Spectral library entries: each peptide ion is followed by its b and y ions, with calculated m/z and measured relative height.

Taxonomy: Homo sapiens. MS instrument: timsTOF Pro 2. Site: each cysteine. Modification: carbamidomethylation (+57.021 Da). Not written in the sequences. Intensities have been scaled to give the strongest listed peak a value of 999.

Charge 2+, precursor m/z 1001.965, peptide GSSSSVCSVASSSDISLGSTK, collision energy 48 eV
392.214 / 817 (y(4))
406.157 / 999 (b(5))
592.330 / 793 (y(6))
665.256 / 740 (b(7))
705.414 / 264 (y(7))
820.441 / 535 (y(8))
907.473 / 488 (y(9))
994.505 / 106 (y(10))
1081.537 / 511 (y(11))
1152.574 / 958 (y(12))
1183.490 / 382 (b(13))
1597.774 / 781 (y(16))

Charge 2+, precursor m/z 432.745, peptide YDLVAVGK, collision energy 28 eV
204.134 / 616 (y(2))
279.098 / 748 (b(2))
303.203 / 801 (y(3))
374.240 / 999 (y(4))
392.182 / 550 (b(3))
473.308 / 557 (y(5))
586.392 / 640 (y(6))
701.419 / 718 (y(7))

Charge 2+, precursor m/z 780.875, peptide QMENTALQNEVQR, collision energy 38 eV
175.119 / 451 (y(1))
303.178 / 533 (y(2))
389.149 / 171 (b(3))
402.246 / 427 (y(3))
503.192 / 395 (b(4))
531.289 / 551 (y(4))
604.240 / 544 (b(5))
645.331 / 451 (y(5))
675.277 / 451 (b(6))
773.390 / 572 (y(6))
788.361 / 203 (b(7))
886.474 / 999 (y(7))
916.419 / 107 (b(8))
957.511 / 434 (y(8))
1030.462 / 110 (b(9))
1058.559 / 384 (y(9))
1172.602 / 203 (y(10))
1258.573 / 164 (b(11))
1301.644 / 256 (y(11))

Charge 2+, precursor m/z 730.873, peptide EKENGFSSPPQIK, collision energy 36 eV
501.230 / 739 (b(4))
582.361 / 563 (y(5))
669.393 / 418 (y(6))
705.320 / 406 (b(6))
756.425 / 999 (y(7))
903.493 / 442 (y(8))
1074.558 / 557 (y(10))
1203.600 / 751 (y(11))

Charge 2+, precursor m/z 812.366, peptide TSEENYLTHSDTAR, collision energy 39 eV
549.263 / 603 (y(5))
686.322 / 694 (y(6))
724.278 / 999 (b(6))
787.369 / 859 (y(7))
900.453 / 619 (y(8))
1063.517 / 611 (y(9))

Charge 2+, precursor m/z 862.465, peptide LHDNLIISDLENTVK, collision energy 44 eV
251.150 / 721 (b(2))
347.229 / 567 (y(3))
366.177 / 623 (b(3))
461.272 / 611 (y(4))
480.220 / 518 (b(4))
590.314 / 500 (y(5))
593.304 / 586 (b(5))
703.398 / 364 (y(6))
706.388 / 999 (b(6))
819.472 / 746 (b(7))
905.457 / 376 (y(8))
906.504 / 623 (b(8))
1018.542 / 888 (y(9))
1021.531 / 537 (b(9))
1131.626 / 740 (y(10))
1134.615 / 216 (b(10))
1244.710 / 598 (y(11))
1263.658 / 407 (b(11))
1358.753 / 506 (y(12))
1473.780 / 302 (y(13))
1478.749 / 512 (b(13))

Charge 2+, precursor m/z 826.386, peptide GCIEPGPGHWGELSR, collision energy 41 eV
218.059 / 999 (b(2))
331.143 / 656 (b(3))
460.186 / 554 (b(4))
561.299 / 414 (y(5))
747.378 / 363 (y(6))
768.334 / 445 (b(8))
884.437 / 834 (y(7))
905.393 / 630 (b(9))
941.459 / 407 (y(8))
1038.512 / 337 (y(9))
1095.533 / 140 (y(10))
1192.586 / 611 (y(11))
1321.628 / 153 (y(12))

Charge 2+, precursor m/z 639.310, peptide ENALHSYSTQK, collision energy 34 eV
275.171 / 888 (y(2))
315.130 / 759 (b(3))
428.214 / 604 (b(4))
463.251 / 296 (y(4))
565.273 / 684 (b(5))
626.314 / 555 (y(5))
713.346 / 740 (y(6))
850.405 / 999 (y(7))
902.400 / 863 (b(8))
963.489 / 376 (y(8))
1003.448 / 240 (b(9))
1034.526 / 389 (y(9))